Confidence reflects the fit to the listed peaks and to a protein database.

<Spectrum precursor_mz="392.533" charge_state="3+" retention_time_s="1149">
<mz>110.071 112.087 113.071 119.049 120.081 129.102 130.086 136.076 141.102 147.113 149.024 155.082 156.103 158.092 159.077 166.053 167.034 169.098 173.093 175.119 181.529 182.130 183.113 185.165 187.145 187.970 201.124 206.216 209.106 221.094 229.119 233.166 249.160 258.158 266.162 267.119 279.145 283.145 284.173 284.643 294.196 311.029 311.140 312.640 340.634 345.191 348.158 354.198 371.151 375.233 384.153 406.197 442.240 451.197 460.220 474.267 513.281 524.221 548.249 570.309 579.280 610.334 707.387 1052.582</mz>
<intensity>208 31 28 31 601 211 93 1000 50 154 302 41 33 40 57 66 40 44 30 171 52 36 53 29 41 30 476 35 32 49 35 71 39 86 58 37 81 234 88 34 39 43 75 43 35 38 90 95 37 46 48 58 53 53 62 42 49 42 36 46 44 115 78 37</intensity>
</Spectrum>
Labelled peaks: y1 +K 147.113; y2 +H 284.173; y4 +SA 442.240; y5 +A 513.281; y6 +P 610.334; y7 +P 707.387; y7 2+ 354.198; b2 +FY 311.140; y1-H2O 129.102; y1-NH3 130.086; y2-H2O 266.162; y7-H2O 2+ 345.191; b4-H2O 451.197; b5-H2O 548.249; a2 283.145; internal PA-CO 141.102; internal GT 159.077; internal PA 169.098; internal AH 209.106; internal YG 221.094; imm H 110.071; imm F 120.081; imm Y 136.076
Sequence: FYGTPPASAHK [confident, 99%]
Mods: none
Calculated mass: 1174.5771 Da
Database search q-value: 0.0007
Source protein: Rac GTPase-activating protein 1 (tum, Q9N9Z9)
Residues: 614-624
Organism: Drosophila melanogaster
Observed mass: 1174.577 Da

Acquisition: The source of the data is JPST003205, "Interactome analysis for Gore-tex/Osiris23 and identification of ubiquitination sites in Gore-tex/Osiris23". The sample was obtained from Drosophila melanogaster. The sample: strain: Schneider 2 (S2) cells; material: cultured cells; medium: Sf-900II serum-free medium. Digestion was done with trypsin.